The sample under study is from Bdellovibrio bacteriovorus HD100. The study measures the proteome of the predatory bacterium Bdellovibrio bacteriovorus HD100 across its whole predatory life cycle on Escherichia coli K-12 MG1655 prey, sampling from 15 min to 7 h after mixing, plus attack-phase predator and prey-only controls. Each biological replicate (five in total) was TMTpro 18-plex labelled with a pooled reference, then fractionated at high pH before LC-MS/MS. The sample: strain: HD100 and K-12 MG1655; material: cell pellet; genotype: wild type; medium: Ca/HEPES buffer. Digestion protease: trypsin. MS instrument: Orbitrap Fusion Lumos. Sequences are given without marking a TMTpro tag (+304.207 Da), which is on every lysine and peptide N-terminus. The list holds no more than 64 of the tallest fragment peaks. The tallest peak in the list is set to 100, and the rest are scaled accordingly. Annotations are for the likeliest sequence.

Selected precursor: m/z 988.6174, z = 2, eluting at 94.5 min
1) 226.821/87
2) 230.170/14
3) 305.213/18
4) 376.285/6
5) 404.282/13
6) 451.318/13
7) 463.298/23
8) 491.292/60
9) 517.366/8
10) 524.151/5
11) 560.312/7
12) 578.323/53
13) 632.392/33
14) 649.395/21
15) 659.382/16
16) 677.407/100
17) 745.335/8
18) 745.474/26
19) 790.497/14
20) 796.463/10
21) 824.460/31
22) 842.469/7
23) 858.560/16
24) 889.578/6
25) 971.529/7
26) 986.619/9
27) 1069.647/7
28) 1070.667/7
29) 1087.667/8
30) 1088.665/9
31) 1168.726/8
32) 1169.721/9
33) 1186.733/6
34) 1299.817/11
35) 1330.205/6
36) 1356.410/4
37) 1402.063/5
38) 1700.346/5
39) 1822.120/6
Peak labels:
  451.32 y1
  677.41 y3
  790.50 y4
  404.28 b1
  517.37 b2
  632.39 b3
  745.47 b4
  858.56 b5
  986.62 b6
  1087.67 b7
  1186.73 b8
  1299.82 b9
  1069.65 b7-H2O
  1168.73 b8-H2O
  376.29 a1
  305.21 intact tag
  1088.67 b7 13C
  1169.72 b8-H2O 13C
Top hit: VLDLLQTVIPEK
Assignment confidence: near certain
Runners-up: -
Modified residues: only the fixed ones
Chemical formula: C79[13C]14H160N16[15N]4O25
Explained intensity: 45%
Protein: Fimbrial assembly membrane protein (pilN, Q6MPI9)
Residues: 122-133
Order taken from the database: P10-E11